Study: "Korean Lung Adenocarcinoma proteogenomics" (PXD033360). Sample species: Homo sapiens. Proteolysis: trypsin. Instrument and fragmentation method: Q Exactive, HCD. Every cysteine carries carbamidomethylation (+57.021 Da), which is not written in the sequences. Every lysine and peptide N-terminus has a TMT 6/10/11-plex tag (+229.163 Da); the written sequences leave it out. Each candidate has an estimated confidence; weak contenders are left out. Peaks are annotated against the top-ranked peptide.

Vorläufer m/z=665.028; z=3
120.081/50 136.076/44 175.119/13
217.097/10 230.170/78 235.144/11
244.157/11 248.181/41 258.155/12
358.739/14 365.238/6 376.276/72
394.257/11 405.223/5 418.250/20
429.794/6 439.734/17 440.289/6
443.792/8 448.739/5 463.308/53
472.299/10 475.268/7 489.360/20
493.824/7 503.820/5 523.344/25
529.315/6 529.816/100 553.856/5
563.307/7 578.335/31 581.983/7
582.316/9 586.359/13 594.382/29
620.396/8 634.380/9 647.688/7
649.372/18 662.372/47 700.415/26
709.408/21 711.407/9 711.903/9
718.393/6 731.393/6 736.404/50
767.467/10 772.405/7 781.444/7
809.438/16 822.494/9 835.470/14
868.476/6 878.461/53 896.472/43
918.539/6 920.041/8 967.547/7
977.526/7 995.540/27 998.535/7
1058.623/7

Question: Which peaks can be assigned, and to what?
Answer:
mz,ion
376.276,y1 +K
463.308,y2 +S
578.335,y3 +D
649.372,y4 +A
736.404,y5 +S
835.470,y6 +V
998.535,y7 +Y
418.250,b2 +TS
662.372,b4 +PF
809.438,b5 +F
896.472,b6 +S
995.540,b7 +V
718.393,y5-H2O
878.461,b6-H2O
977.526,b7-H2O
634.380,a4
781.444,a5
868.476,a6
967.547,a7
120.081,immonium F
136.076,immonium Y
230.170,cleaved tag

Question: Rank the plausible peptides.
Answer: TSPFFSVYVSADSK
Confidence in the match: 0.99
Close rivals: n/a

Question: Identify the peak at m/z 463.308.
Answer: At m/z 463.308 the ion is y2, which denotes the last 2 residues (SK), charge 1+.

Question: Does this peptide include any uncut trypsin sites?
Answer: There are none.

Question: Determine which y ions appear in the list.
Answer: y1, y2, y3, y4, y5, y6 and y7.